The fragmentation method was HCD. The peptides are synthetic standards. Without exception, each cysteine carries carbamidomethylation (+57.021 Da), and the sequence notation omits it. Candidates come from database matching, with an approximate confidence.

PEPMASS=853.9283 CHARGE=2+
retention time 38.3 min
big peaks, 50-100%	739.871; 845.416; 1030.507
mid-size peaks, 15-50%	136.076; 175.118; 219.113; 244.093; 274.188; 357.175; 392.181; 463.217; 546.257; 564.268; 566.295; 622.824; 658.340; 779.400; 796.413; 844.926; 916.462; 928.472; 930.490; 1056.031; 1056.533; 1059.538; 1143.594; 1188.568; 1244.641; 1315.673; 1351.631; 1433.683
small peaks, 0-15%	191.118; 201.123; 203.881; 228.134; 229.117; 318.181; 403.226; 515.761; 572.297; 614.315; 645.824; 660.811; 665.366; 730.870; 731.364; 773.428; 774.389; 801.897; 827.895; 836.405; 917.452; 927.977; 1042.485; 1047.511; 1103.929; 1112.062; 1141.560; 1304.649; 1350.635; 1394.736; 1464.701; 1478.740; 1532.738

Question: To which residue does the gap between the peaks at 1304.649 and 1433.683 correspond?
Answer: The match is glutamate (E): gap 129.034, residue mass 129.043.

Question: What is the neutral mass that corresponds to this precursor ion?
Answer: The expression (m/z − 1.00728) × 2 evaluates to 1705.842 Da.

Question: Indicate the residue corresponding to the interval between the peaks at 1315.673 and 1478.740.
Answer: A difference of 163.067 is observed; it matches tyrosine (Y), residue mass 163.063.

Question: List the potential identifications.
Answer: DLYATINHNVYEVR
Probability: 0.99

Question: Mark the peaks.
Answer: Imm-Y (136.076); y1 (175.118); a2 (201.123); internal IN (228.134); b2 (229.117); y2 (274.188); b3 (392.181); y3 (403.226); b4 (463.217); y8++ (515.761); b5-H2O (546.257); b5 (564.268); y4 (566.295); y9++ (572.297); y10-NH3++ (614.315); y10++ (622.824); y11++ (658.340); y5 (665.366); y12-H2O++ (730.870); y12-NH3++ (731.364); y12++ (739.871); y6 (779.400); y13++ (796.413); precursor-H2O++ (844.926); precursor-NH3++ (845.416); y7 (916.462); y8 (1030.507); b9 (1042.485); b10 (1141.560); y9 (1143.594); y10 (1244.641); b11 (1304.649); y11 (1315.673); b12 (1433.683); y12 (1478.740); b13 (1532.738)

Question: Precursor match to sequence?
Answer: The mass error is -0.2 ppm, as the calculated m/z is 853.9285.

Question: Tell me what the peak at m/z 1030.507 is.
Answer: m/z 1030.507 is due to y8, that is, the last 8 residues (NHNVYEVR), charge 1+.